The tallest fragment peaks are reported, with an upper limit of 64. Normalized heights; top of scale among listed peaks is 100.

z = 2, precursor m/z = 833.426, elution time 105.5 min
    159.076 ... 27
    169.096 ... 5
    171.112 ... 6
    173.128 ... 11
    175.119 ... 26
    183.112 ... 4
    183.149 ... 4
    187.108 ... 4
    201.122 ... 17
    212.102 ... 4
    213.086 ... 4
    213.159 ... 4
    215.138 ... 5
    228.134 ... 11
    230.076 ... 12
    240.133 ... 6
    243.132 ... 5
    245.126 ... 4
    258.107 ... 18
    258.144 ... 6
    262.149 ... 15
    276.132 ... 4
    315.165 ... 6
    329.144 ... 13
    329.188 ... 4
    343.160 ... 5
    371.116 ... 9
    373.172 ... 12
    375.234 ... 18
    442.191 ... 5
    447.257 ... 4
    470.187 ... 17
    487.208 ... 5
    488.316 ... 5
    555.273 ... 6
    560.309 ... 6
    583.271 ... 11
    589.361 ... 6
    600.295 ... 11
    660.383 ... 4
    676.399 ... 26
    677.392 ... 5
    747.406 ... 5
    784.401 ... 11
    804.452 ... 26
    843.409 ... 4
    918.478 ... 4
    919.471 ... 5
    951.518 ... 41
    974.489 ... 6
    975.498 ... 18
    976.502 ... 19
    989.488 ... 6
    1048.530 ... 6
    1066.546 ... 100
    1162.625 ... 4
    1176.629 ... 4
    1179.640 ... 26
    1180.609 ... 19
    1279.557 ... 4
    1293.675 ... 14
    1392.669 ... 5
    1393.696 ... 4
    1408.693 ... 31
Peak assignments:
y1 175.119
y2 262.149
y3 375.234
y4 488.316
y5 589.361
y6 676.399
y7 804.452
y8 951.518
y9 1066.546
y10 1179.640
y11 1293.675
y12 1408.693
b2 159.076
b3 258.144
b4 373.172
b5 487.208
b6 600.295
y2-NH3 245.126
y9-H2O 1048.530
b3-H2O 240.133
b5-NH3 470.187
b6-NH3 583.271
int. AV 171.112
int. LS-CO 173.128
int. LS-H2O 183.112
int. LS 201.122
int. TI 215.138
int. NI 228.134
int. DN 230.076
int. FQ 276.132
int. VDN 329.144
int. DNI 343.160
Proposed peptide: SAVDNIDFQSTILSR
ID confidence: 99%
Runners-up: nothing close
Mods: none
Molecular formula: C71H116N20O26
Calculated monoisotopic mass: 1664.8370 Da
Explained intensity: 71%
Bonds covered: 13 of 14
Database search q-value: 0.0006
Residues the ladder does not order: S1-A2

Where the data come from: Digested with trypsin. Peptides were fragmented with HCD and the spectra were recorded on Q Exactive.